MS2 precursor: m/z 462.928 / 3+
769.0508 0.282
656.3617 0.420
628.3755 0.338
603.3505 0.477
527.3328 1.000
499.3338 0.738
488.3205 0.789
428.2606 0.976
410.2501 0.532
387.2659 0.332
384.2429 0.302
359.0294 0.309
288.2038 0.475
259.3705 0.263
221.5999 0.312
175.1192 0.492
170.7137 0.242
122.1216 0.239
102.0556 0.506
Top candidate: RGLTVEQDTVLR
Estimated probability: 0.99
PTMs: none
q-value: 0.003
From protein: Large ribosomal subunit protein uL10 (rplJ, Q04JZ3)
Protein positions: 32-43
Species: Streptococcus pneumoniae
Cleavage: one end was not made by the enzyme
Order not fixed by the main ion series: R1-T4
Annotation:
m/z 175.1192: y1
m/z 288.2038: y2
m/z 387.2659: y3
m/z 488.3205: y4
m/z 603.3505: y5
m/z 428.2606: b4
m/z 527.3328: b5
m/z 656.3617: b6
m/z 410.2501: b4-H2O
m/z 499.3338: a5
m/z 628.3755: a6
m/z 102.0556: E immonium

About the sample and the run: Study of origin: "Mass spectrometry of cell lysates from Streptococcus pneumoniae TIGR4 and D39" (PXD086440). The study covers Streptococcus pneumoniae TIGR4 and Streptococcus pneumoniae D39. Peptides were produced with trypsin as the protease. The measurements used Q Exactive HF as the mass spectrometer and HCD for fragmentation.